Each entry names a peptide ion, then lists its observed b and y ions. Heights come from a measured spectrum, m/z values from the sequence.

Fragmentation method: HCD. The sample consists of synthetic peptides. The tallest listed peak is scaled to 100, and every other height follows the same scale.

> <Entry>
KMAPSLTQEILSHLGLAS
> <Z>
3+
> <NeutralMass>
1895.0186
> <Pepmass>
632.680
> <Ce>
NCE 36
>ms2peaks
106.050	100 (y1)
177.087	73 (y2)
258.136	2 (b5++)
260.143	9 (b2)
290.171	4 (y3)
314.678	1 (b6++)
331.180	45 (b3)
347.193	3 (y4)
365.202	12 (b7++)
399.229	13 (y8++)
428.233	4 (b4)
429.231	5 (b8++)
460.277	6 (y5)
493.752	20 (b9++)
515.265	27 (b5)
550.294	7 (b10++)
597.336	17 (y6)
606.836	2 (b11++)
628.349	59 (b6)
650.352	3 (b12++)
684.367	28 (y7)
718.882	21 (b13++)
729.396	26 (b7)
775.424	19 (b14++)
783.430	2 (y15++)
797.452	36 (y8)
803.935	87 (b15++)
857.455	20 (b8)
860.477	39 (b16++)
895.995	10 (b17++)
910.536	16 (y9)
986.498	40 (b9)
1039.578	11 (y10)
1099.582	9 (b10)
1167.637	3 (y11)
1212.666	3 (b11)
1299.698	5 (b12)
END

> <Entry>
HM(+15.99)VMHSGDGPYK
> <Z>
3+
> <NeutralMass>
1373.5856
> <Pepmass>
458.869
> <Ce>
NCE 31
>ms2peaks
147.113	54 (y1)
285.102	19 (b2)
310.176	12 (y2)
326.638	27 (b5++)
370.154	12 (b6++)
384.170	23 (b3)
398.665	6 (b7++)
407.229	10 (y3)
430.698	19 (y8++)
456.179	26 (b8++)
464.250	58 (y4)
484.689	100 (b9++)
496.219	5 (y9++)
515.211	43 (b4)
533.216	27 (b10++)
545.753	6 (y10++)
579.277	9 (y5)
614.747	5 (b11++)
619.271	15 (y11++)
636.299	37 (y6)
652.269	7 (b5)
723.331	88 (y7)
860.390	12 (y8)
911.350	3 (b8)
968.371	9 (b9)
991.430	4 (y9)
END

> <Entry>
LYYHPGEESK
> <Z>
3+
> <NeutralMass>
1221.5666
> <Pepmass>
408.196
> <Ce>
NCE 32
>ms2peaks
147.113	11 (y1)
234.145	16 (y2)
277.155	4 (b2)
323.656	8 (y6++)
363.187	5 (y3)
392.185	26 (y7++)
473.717	9 (y8++)
492.230	2 (y4)
549.251	14 (y5)
555.249	15 (y9++)
646.304	100 (y6)
783.363	10 (y7)
END

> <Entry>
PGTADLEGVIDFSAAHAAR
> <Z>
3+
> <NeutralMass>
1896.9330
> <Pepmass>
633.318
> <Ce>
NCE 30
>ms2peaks
155.081	43 (b2)
175.119	29 (y1)
227.630	22 (y4++)
256.129	33 (b3)
263.148	15 (y5++)
298.667	12 (y6++)
317.193	22 (y3)
327.166	22 (b4)
342.183	20 (y7++)
415.717	63 (y8++)
442.193	48 (b5)
454.252	52 (y4)
473.230	28 (y9++)
525.289	63 (y5)
529.773	39 (y10++)
596.326	89 (y6)
607.817	30 (y12++)
672.339	28 (y13++)
683.358	100 (y7)
741.341	45 (b8)
786.394	40 (y15++)
830.427	53 (y8)
840.410	96 (b9)
872.437	25 (y17++)
900.947	42 (y18++)
945.454	97 (y9)
953.494	20 (b10)
1058.538	55 (y10)
1068.521	38 (b11)
1214.628	15 (y12)
END

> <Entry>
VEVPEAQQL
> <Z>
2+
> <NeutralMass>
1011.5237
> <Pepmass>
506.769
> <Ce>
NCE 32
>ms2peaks
132.102	21 (y1)
229.118	100 (b2)
260.160	9 (y2)
328.187	15 (b3)
625.319	15 (b6)
685.352	21 (y6)
784.420	7 (y7)
END

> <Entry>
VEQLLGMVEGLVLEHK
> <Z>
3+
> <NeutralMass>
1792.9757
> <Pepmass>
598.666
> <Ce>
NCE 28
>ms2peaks
229.118	72 (b2)
357.177	32 (b3)
470.261	32 (b4)
526.298	21 (y4)
606.326	100 (y11++)
662.868	67 (y12++)
719.410	80 (y13++)
783.440	74 (y14++)
847.961	27 (y15++)
924.515	38 (y8)
1023.583	25 (y9)
END

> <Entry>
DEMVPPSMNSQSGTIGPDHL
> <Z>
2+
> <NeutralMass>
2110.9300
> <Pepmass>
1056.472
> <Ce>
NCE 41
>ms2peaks
245.077	100 (b2)
269.161	25 (y2)
376.117	11 (b3)
384.188	3 (y3)
481.241	9 (y4)
538.262	31 (y5)
651.346	6 (y6)
770.857	2 (y15++)
809.415	6 (y8)
819.383	3 (y16++)
896.447	5 (y9)
1111.538	3 (y11)
1225.581	2 (y12)
1443.653	2 (y14)
END

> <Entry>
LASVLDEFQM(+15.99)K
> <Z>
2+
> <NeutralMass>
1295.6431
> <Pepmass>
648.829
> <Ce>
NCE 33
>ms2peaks
147.113	19 (y1)
185.128	100 (b2)
272.160	59 (b3)
294.148	38 (y2)
371.229	16 (b4)
422.207	13 (y3)
463.718	8 (y7++)
569.275	30 (y4)
698.318	30 (y5)
813.345	62 (y6)
926.429	80 (y7)
1025.497	14 (y8)
1112.529	31 (y9)
1183.566	10 (y10)
END